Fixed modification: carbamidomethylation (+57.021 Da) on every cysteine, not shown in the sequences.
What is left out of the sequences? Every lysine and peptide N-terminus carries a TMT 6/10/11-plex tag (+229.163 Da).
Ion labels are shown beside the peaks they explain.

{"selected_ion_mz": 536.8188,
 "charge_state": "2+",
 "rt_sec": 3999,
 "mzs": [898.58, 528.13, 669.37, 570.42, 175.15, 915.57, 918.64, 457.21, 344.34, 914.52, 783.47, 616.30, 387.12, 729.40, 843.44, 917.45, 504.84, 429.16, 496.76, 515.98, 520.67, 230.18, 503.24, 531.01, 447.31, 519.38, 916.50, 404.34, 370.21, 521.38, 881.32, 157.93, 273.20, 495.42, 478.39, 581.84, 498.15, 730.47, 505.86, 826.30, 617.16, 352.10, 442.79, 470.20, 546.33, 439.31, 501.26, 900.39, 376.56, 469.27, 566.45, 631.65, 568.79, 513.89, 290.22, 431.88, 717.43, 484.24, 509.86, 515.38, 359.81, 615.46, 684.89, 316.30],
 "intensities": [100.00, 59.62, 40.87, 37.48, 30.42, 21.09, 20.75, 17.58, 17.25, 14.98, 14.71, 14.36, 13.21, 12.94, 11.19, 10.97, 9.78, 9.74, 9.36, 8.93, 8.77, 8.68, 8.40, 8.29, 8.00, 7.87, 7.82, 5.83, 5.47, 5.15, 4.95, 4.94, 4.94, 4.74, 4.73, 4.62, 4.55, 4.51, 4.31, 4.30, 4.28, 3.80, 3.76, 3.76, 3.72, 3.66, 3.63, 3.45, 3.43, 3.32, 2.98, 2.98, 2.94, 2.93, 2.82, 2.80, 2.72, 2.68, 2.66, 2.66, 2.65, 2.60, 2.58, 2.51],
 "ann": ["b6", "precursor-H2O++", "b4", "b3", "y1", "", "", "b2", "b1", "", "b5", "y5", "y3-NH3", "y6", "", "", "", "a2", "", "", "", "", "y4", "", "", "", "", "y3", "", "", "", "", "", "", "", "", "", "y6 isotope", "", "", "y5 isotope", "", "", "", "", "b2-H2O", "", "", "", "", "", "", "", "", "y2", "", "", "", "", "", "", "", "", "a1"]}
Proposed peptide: NLLVNDR (confidence 99%)
Theoretical neutral mass: 1071.6239 Da
Bonds covered: 6 of 6
Taxon: Paratrimastix pyriformis
Observed mass: 1071.623 Da
Order not shown by the fragments: none

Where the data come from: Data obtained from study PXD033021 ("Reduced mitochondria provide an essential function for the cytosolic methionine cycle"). The sample was prepared from Paratrimastix pyriformis. Conditions of this sample: material: cells; tmt channels: differential centrifugation subcellular fractions (LOPIT). enzyme=trypsin. Spectra were recorded on Orbitrap Fusion using CID fragmentation. Expect fragment mass errors of up to 0.5 m/z.